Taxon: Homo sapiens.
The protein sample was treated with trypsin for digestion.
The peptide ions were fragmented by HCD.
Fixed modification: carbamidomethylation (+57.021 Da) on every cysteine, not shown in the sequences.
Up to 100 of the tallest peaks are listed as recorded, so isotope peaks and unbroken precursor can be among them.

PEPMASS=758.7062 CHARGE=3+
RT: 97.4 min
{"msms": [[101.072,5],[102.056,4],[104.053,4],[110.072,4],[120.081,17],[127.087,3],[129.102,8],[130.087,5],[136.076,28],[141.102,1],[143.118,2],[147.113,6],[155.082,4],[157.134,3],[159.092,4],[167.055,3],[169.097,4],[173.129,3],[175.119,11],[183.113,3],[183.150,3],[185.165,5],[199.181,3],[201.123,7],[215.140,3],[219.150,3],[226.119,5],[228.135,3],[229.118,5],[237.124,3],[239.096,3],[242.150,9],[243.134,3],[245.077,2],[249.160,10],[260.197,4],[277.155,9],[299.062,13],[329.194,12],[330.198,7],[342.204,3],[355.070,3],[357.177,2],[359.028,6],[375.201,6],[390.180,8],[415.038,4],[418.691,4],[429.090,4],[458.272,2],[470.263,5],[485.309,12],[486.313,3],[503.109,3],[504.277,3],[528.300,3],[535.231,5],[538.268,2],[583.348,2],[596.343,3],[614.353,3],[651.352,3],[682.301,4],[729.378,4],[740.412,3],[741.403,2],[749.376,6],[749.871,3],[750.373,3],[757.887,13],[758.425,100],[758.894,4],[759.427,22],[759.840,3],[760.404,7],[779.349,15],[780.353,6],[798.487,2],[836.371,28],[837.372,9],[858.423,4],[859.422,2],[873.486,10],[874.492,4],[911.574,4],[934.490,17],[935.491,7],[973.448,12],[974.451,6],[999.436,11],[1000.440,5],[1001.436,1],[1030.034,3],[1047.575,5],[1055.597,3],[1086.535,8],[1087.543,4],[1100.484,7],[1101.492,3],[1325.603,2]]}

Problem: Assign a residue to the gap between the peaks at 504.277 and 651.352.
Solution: The gap equals 147.075 and corresponds to phenylalanine (F), which has a residue mass of 147.068.

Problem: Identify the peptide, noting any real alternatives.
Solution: YLLNFIGQGPATYGPFCAER [0.99]

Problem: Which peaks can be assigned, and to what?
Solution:
Imm-Q	101.072
Imm-E	102.056
Imm-F	120.081
Imm-Y	136.076
y1	175.119
int. GPA	226.119
a2	249.160
b2	277.155
y3	375.201
y6++	390.180
y7++	418.691
b4	504.277
y4	535.231
b5	651.352
y5	682.301
y6	779.349
y6 isotope	780.353
y7	836.371
y7 isotope	837.372
y8	999.436
y8 isotope	1000.440
y8 2nd isotope	1001.436
y9	1100.484
y9 isotope	1101.492
y12	1325.603

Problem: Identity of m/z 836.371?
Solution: m/z 836.371 is labelled y7, which refers to the last 7 residues (GPFCAER), charge 1+.

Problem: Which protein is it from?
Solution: Unconventional myosin-VIIb (MYO7B, Q6PIF6), residues 1150 to 1169.

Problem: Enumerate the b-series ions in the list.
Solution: b2, b4 and b5.